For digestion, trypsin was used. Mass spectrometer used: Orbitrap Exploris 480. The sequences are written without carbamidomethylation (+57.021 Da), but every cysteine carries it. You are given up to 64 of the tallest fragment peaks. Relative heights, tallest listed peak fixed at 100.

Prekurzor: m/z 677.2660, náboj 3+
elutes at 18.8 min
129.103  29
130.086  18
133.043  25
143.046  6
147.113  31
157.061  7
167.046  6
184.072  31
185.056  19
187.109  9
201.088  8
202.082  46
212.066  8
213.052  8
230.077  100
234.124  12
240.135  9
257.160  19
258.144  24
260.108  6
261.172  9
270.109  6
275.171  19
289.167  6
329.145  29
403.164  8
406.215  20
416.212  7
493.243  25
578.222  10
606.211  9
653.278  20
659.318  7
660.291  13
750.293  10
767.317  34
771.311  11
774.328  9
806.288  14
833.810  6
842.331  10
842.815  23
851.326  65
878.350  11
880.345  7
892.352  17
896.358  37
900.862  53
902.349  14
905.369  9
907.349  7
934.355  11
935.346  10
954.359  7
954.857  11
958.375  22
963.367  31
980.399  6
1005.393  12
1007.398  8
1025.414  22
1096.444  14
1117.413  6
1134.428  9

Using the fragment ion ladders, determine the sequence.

At charge 3+, a precursor m/z of 677.2660 gives a neutral mass of 2028.776 Da.

Reading from the C-terminal end, the y series starts at water plus a proton (19.018):
y1 147.113: +128.095 = K
y2 275.171: +128.058 = Q
y3 406.215: +131.044 = M
y4 493.243: +87.028 = S
y5 653.278: +160.035 = C(+57.02)
y6 767.317: +114.039 = N
y7 896.358: +129.041 = E
y8 1025.414: +129.056 = E
y9 1096.444: +71.030 = A
The gap from the last y ion to the whole peptide (MH+) is 933.34, which corresponds to a gap (residues unknown)

b fragments, read from the N-terminus, starting with one proton (1.007):
b2 230.077: +229.070 = a gap consistent with D + N
b3 329.145: +99.068 = V
b 774.328: +445.183 = a gap (residues unknown)
b 934.355: +160.027 = C(+57.02)
b 1005.393: +71.038 = A
b 1134.428: +129.035 = E

Partial sequence: [229.070]V[445.183]CAEENCSMQK.

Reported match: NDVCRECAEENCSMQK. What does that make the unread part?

- ND: calculated 229.070, observed 229.070
- C(cam)RE: calculated 445.174, observed 445.183
Its calculated mass is 2028.776 Da, and the precursor gives 2028.776.

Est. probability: 0.99
Explained peaks:
129.103 y1-H2O
130.086 y1-NH3
133.043 imm(C(cam))
147.113 y1
201.088 internal AE
202.082 a2
212.066 b2-H2O
213.052 b2-NH3
230.077 b2
257.160 y2-H2O
258.144 y2-NH3
260.108 internal VC
275.171 y2
329.145 b3
406.215 y3
493.243 y4
606.211 internal CREC
653.278 y5
750.293 y6-NH3
767.317 y6
771.311 y12++
774.328 b6
842.331 y13-H2O++
842.815 y13-NH3++
851.326 y13++
878.350 y7-H2O
892.352 y14-NH3++
896.358 y7
900.862 y14++
934.355 b7
958.375 y15++
1005.393 b8
1007.398 y8-H2O
1025.414 y8
1096.444 y9
1117.413 b9-NH3
1134.428 b9